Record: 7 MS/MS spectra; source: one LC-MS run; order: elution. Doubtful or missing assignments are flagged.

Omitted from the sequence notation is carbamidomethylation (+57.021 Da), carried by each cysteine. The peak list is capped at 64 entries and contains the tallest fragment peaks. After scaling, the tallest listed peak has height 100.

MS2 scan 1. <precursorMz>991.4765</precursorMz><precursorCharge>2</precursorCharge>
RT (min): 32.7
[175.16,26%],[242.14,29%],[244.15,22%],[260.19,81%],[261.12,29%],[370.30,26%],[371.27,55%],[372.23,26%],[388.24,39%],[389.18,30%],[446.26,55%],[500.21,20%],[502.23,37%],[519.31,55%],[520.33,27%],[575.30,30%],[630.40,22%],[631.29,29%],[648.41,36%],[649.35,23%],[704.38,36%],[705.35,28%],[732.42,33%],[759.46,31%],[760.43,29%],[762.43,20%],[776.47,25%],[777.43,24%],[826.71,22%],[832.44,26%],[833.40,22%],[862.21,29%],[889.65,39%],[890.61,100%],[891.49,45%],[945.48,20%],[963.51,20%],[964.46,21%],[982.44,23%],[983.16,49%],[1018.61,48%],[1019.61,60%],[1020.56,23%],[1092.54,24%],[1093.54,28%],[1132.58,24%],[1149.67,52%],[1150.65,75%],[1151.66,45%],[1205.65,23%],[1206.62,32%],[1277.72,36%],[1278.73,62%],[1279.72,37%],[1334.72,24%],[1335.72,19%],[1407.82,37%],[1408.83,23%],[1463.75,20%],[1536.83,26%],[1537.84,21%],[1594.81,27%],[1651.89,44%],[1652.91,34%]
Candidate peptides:
#1 AMKDEEKMELQ(+0.98)EMQLK (uncertain)
#2 AMKDEEKMEIQ(+0.98)EMQLK (uncertain)
These differ only by I and L, which have the same mass.
Peak assignments under the best match: 175.16 a2; 260.19 y2; 370.30 y3-18; 371.27 y3-17; 388.24 y3; 446.26 b4; 519.31 y4; 575.30 b5; 630.40 y5-18; 648.41 y5; 704.38 b6; 732.42 b12^2+; 759.46 y6-18; 777.43 y6; 826.71 y13^2+; 832.44 b7; 862.21 b14^2+; 890.61 y7 or y14^2+; 945.48 b8-18; 963.51 b8; 982.44 precursor-18^2+; 1019.61 y8; 1020.56 y8 isotope; 1092.54 b9; 1132.58 y9-18; 1150.65 y9; 1151.66 y9 isotope; 1205.65 b10; 1278.73 y10; 1279.72 y10 isotope; 1334.72 b11; 1335.72 b11 isotope; 1407.82 y11; 1408.83 y11 isotope; 1463.75 b12; 1536.83 y12; 1537.84 y12 isotope; 1594.81 b13; 1651.89 y13; 1652.91 y13 isotope

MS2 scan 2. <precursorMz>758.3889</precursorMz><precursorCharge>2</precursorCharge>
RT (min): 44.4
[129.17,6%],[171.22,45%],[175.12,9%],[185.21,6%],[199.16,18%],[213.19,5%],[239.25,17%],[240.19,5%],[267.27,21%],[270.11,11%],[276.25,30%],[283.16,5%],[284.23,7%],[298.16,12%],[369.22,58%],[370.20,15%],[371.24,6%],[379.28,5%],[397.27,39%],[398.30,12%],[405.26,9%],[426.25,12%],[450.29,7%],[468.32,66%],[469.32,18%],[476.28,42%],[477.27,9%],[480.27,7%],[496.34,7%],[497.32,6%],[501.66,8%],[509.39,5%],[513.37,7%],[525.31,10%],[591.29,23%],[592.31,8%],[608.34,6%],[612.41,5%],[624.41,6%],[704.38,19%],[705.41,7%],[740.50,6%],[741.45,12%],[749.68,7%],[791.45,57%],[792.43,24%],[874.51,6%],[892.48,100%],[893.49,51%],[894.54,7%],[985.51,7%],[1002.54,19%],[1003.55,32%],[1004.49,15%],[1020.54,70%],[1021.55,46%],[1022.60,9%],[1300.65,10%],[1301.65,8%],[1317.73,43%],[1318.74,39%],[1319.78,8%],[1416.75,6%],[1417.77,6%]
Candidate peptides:
#1 VVD(-18.01)SLQTSLDAETR (favoured)
#2 VVDS(-18.01)LQTSLDAETR (outside chance)
Too few site-determining ions to place the modification firmly.
Peak assignments under the best match: 171.22 a2; 175.12 y1; 199.16 b2; 276.25 y2; 405.26 y3; 468.32 a5; 476.28 y4; 477.27 y4 isotope; 496.34 b5; 591.29 y5; 592.31 y5 isotope; 624.41 b6; 704.38 y6; 705.41 y6 isotope; 791.45 y7; 792.43 y7 isotope; 874.51 y8-18; 892.48 y8; 893.49 y8 isotope; 1002.54 y9-18; 1003.55 y9-17; 1004.49 y9-17 isotope; 1020.54 y9; 1021.55 y9 isotope; 1300.65 y12-17; 1301.65 y12-17 isotope; 1317.73 y12; 1318.74 y12 isotope; 1416.75 y13; 1417.77 y13 isotope

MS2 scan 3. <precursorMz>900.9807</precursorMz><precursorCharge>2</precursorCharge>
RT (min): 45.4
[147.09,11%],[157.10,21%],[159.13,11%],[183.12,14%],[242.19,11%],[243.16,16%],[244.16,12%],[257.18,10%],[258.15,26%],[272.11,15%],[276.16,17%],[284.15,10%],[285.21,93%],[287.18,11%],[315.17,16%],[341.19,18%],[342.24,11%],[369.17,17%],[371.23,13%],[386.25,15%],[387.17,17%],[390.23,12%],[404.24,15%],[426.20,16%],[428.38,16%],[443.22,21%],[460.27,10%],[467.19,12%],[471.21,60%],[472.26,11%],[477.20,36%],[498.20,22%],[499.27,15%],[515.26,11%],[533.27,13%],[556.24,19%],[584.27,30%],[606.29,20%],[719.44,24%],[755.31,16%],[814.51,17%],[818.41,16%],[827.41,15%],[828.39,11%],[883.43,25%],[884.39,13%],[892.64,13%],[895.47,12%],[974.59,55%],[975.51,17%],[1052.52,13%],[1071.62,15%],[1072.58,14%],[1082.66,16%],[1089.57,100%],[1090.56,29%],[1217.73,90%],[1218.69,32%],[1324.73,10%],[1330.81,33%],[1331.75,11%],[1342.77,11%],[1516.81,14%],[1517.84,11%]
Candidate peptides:
#1 GVQWIKN(+0.98)GVVLESNEK (secure)
Chemical formula: C80H129N21O26 | Species: Homo sapiens
Peak assignments: 147.09 y1; 157.10 b2; 159.13 imm. W; 257.18 a3; 258.15 y2-18; 276.16 y2; 285.21 b3; 390.23 y3; 443.22 a4; 460.27 y4-17; 471.21 b4; 472.26 b4 isotope; 477.20 y4; 584.27 b5; 606.29 y5; 719.44 y6; 818.41 y7; 827.41 b7; 974.59 y9; 975.51 y9 isotope; 1082.66 b10; 1089.57 y10; 1090.56 y10 isotope; 1217.73 y11; 1218.69 y11 isotope; 1324.73 b12; 1330.81 y12; 1331.75 y12 isotope; 1516.81 y13; 1517.84 y13 isotope

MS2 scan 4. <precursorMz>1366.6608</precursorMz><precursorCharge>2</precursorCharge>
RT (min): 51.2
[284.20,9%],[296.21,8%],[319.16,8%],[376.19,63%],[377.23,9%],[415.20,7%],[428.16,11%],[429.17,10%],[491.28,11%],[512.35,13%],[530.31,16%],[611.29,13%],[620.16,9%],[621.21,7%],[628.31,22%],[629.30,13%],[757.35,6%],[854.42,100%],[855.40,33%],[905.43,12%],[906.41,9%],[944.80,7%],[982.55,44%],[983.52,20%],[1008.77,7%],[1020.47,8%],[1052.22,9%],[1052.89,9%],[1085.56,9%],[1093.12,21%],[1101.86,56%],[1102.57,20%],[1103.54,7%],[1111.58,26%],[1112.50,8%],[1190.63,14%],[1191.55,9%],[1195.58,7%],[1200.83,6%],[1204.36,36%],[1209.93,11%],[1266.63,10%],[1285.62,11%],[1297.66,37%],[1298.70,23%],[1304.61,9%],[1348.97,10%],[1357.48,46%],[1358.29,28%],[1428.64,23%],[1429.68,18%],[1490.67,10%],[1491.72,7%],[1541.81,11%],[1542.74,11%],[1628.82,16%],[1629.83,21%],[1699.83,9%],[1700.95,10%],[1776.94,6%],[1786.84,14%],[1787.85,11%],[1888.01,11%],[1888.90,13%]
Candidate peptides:
#1 VTLTDVSQTSASLMWEKPEHDGGSR with an M+1 precursor (secure)
Chemical formula: C115H183N33O42S | Species: Homo sapiens
Peak assignments: 296.21 b3-18; 319.16 y3; 376.19 y4; 377.23 y4 isotope; 415.20 b4; 491.28 y5; 512.35 b5-18; 530.31 b5; 611.29 y6-17 or b6-18; 628.31 y6; 757.35 y7; 854.42 y8; 855.40 y8 isotope; 944.80 y17^2+; 982.55 y9; 983.52 y9 isotope; 1008.77 y18^2+; 1052.22 y19^2+; 1085.56 b11-18; 1101.86 y20^2+; 1103.54 b11; 1111.58 y10; 1112.50 y10 isotope; 1190.63 b12; 1191.55 b12 isotope; 1200.83 y22-18^2+; 1209.93 y22^2+; 1285.62 b13-18; 1297.66 y11; 1298.70 y11 isotope; 1357.48 precursor-18^2+; 1428.64 y12; 1429.68 y12 isotope; 1541.81 y13; 1542.74 y13 isotope; 1628.82 y14; 1699.83 y15; 1700.95 y15 isotope; 1786.84 y16; 1787.85 y16 isotope; 1888.01 y17; 1888.90 y17 isotope

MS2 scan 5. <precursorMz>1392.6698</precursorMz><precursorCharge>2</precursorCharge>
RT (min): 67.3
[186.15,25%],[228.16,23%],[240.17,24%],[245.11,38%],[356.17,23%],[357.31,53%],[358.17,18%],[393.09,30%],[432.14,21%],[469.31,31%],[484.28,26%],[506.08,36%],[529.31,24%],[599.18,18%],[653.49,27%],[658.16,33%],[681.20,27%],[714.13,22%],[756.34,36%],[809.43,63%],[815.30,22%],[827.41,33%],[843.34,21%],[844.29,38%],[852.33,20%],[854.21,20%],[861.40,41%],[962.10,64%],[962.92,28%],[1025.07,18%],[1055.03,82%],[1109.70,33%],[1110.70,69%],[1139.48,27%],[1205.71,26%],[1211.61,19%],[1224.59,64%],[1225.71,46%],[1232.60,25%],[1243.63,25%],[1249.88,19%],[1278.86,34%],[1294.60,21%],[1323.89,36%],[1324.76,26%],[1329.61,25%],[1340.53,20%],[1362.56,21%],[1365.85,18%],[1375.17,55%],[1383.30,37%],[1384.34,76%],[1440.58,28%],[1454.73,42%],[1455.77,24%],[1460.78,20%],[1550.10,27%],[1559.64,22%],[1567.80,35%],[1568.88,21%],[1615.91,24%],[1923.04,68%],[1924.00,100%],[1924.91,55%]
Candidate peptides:
#1 LNFNGEGEPEELMVDNWRPAQPLK with an M+1 precursor (uncertain)
#2 LNFNGEGEPEELMVDN(+0.98)WRPAQPLK (outside chance)
A deamidated peptide is hard to tell from a heavier isotope of the unmodified one.
Peak assignments under the best match: 228.16 b2; 357.31 y3; 529.31 b5-17; 653.49 y6; 658.16 b6-17; 809.43 y7; 843.34 b8-18; 844.29 b8-17; 861.40 b8; 962.10 y16^2+; 1055.03 y18^2+; 1109.70 y9; 1224.59 y10; 1225.71 y10 isotope; 1278.86 y22^2+; 1323.89 y11; 1324.76 y11 isotope; 1329.61 b12; 1383.30 precursor-18^2+; 1454.73 y12; 1455.77 y12 isotope; 1460.78 b13; 1559.64 b14; 1567.80 y13; 1568.88 y13 isotope; 1923.04 y16; 1924.00 y16 isotope

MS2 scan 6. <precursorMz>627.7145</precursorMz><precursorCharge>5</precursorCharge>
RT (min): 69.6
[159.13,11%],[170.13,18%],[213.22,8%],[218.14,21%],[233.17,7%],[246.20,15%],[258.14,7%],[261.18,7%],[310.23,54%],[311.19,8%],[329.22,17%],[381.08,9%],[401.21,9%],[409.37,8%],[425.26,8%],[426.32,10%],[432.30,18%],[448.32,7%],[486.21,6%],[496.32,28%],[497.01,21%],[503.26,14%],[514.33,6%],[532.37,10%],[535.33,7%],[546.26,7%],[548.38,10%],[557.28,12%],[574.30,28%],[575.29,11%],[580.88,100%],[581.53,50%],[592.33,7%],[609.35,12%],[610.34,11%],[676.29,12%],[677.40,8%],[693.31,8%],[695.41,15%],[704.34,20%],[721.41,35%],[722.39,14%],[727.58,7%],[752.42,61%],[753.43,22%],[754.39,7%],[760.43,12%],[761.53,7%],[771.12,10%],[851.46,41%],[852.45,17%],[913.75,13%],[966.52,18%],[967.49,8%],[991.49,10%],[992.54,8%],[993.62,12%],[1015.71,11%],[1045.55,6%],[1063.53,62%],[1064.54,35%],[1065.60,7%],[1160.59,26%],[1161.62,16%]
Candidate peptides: no confident match

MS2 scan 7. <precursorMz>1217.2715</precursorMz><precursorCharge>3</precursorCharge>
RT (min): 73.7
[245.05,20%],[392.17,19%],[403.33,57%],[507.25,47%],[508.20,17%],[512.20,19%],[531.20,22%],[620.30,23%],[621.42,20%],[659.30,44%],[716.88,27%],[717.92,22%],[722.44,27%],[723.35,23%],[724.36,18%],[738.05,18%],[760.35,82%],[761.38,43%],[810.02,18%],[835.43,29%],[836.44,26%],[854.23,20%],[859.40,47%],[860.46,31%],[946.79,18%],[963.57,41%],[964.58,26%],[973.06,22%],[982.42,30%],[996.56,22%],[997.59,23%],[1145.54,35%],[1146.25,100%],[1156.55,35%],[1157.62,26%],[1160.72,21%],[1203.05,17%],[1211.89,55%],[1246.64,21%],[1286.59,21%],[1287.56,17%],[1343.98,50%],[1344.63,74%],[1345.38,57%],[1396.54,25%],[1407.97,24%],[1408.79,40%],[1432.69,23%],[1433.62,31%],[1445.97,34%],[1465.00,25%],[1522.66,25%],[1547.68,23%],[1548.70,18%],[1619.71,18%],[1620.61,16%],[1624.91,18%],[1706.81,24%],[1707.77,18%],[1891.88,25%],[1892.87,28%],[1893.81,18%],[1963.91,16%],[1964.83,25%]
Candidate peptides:
#1 KSPFFDIKPVSIDVIAGESADFECHVTGAQPMR with an M+1 precursor (favoured)
Peak assignments: 403.33 y3; 531.20 y4; 659.30 y6; 716.88 y12^2+; 722.44 b6; 738.05 b13^2+; 760.35 y7; 761.38 y7 isotope; 810.02 y14^2+; 835.43 b7; 859.40 y8; 860.46 y8 isotope; 946.79 y17^2+; 963.57 b8; 964.58 b8 isotope; 982.42 y18^2+; 996.56 y9; 997.59 b27^3+; 1145.54 y21^2+; 1156.55 y10; 1157.62 y10 isotope; 1246.64 b11; 1286.59 y24-17^2+ or y24-18^2+; 1343.98 y25^2+; 1407.97 y26^2+; 1432.69 y12; 1547.68 y13; 1548.70 y13 isotope; 1891.88 y17; 1892.87 y17 isotope

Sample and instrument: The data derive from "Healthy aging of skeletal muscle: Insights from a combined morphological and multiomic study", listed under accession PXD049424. The sample material stems from Homo sapiens. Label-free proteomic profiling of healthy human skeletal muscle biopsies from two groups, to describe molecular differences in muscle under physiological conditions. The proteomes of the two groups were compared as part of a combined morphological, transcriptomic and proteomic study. The sample: material: skeletal muscle biopsy; clinical group: healthy (no neuromuscular disorder); extract: whole tissue protein lysate, tryptic digest. Protease: trypsin. Acquisition details: instrument Orbitrap Fusion Lumos, fragmentation HCD. Fragments were measured at unit resolution, so match them within 0.5 m/z.